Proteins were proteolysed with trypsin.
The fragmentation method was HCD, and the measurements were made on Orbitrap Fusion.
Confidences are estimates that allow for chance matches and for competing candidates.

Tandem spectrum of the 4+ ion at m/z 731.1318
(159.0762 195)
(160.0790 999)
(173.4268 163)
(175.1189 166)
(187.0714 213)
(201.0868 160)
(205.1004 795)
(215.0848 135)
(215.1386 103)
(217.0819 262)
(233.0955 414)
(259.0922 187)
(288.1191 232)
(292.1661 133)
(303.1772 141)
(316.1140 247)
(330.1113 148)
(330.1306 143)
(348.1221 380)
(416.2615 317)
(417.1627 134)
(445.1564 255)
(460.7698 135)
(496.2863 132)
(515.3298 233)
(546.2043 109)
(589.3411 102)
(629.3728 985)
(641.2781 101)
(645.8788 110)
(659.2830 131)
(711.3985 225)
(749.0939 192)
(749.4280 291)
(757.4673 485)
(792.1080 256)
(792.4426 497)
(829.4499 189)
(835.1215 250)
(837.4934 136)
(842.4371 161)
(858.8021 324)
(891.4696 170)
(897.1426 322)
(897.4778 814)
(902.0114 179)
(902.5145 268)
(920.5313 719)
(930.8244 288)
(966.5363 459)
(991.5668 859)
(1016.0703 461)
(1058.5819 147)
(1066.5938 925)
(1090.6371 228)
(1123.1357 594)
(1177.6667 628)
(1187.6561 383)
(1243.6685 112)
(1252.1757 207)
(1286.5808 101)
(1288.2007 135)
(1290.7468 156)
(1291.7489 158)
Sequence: MTDAEELTVEERNLLSVAYKNVIGAR
Match confidence: near certain
PTMs: none | Mass error: +0.6 ppm | Share of listed intensity explained: 88% | Bonds covered: 22 of 25 | Observed mass: 2920.498 Da
Ion assignments:
(159.0762 195) [internal-DA-CO]
(160.0790 999) [unassigned]
(173.4268 163) [unassigned]
(175.1189 166) [y1]
(187.0714 213) [internal-DA]
(201.0868 160) [internal-AE]
(205.1004 795) [a2]
(215.0848 135) [b2-H2O]
(215.1386 103) [internal-LT]
(217.0819 262) [internal-TD]
(233.0955 414) [b2]
(259.0922 187) [internal-EE]
(288.1191 232) [internal-TDA]
(292.1661 133) [internal-YK]
(303.1772 141) [y3]
(316.1140 247) [internal-DAE]
(330.1113 148) [b3-H2O]
(330.1306 143) [internal-AEE]
(348.1221 380) [b3]
(416.2615 317) [y4]
(417.1627 134) [internal-TDAE]
(445.1564 255) [internal-DAEE]
(460.7698 135) [y8²⁺]
(496.2863 132) [y9²⁺]
(515.3298 233) [y5]
(546.2043 109) [unassigned]
(589.3411 102) [y11²⁺]
(629.3728 985) [y6]
(641.2781 101) [unassigned]
(645.8788 110) [y12²⁺]
(659.2830 131) [unassigned]
(711.3985 225) [y19³⁺]
(749.0939 192) [y20³⁺]
(749.4280 291) [y20³⁺+i]
(757.4673 485) [y7]
(792.1080 256) [y21³⁺]
(792.4426 497) [y21³⁺+i]
(829.4499 189) [unassigned]
(835.1215 250) [y22³⁺]
(837.4934 136) [y15²⁺]
(842.4371 161) [unassigned]
(858.8021 324) [y23³⁺]
(891.4696 170) [unassigned]
(897.1426 322) [y24³⁺]
(897.4778 814) [y24³⁺+i]
(902.0114 179) [y16²⁺]
(902.5145 268) [y16²⁺+i]
(920.5313 719) [y8]
(930.8244 288) [y25³⁺]
(966.5363 459) [y17²⁺]
(991.5668 859) [y9]
(1016.0703 461) [y18²⁺]
(1058.5819 147) [unassigned]
(1066.5938 925) [y19²⁺]
(1090.6371 228) [y10]
(1123.1357 594) [y20²⁺]
(1177.6667 628) [y11]
(1187.6561 383) [y21²⁺]
(1243.6685 112) [y22-NH3²⁺]
(1252.1757 207) [y22²⁺]
(1286.5808 101) [unassigned]
(1288.2007 135) [unassigned]
(1290.7468 156) [y12]
(1291.7489 158) [y12+i]